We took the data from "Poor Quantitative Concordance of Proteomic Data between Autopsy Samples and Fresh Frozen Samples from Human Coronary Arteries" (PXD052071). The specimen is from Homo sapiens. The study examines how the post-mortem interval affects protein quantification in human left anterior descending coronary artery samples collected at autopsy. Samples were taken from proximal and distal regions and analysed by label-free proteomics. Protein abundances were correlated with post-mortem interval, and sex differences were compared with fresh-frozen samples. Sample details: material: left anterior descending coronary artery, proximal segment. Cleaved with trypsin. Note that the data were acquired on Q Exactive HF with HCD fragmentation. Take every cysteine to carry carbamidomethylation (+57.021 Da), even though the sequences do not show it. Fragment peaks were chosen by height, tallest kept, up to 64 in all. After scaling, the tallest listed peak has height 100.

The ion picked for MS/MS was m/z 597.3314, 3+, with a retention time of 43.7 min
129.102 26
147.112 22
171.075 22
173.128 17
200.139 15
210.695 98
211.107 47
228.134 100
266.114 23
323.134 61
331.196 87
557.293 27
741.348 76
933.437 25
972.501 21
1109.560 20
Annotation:
mz,ion
129.102,y1-H2O
147.112,y1
200.139,a2
211.107,b2-NH3
228.134,b2
331.196,y3
557.293,y5
972.501,y9
1109.560,y10
ID: VQVLLGAHSLSQPEPSK (very likely)
Formula: C79H132N22O25
Calculated monoisotopic mass: 1788.9734 Da
Matched intensity: 53%
Organism: Homo sapiens
Measured neutral mass: 1788.972 Da
Residues whose order the peaks leave open: V1-Q2, V3-A7, S9-Q12, P13-E14, P15-S16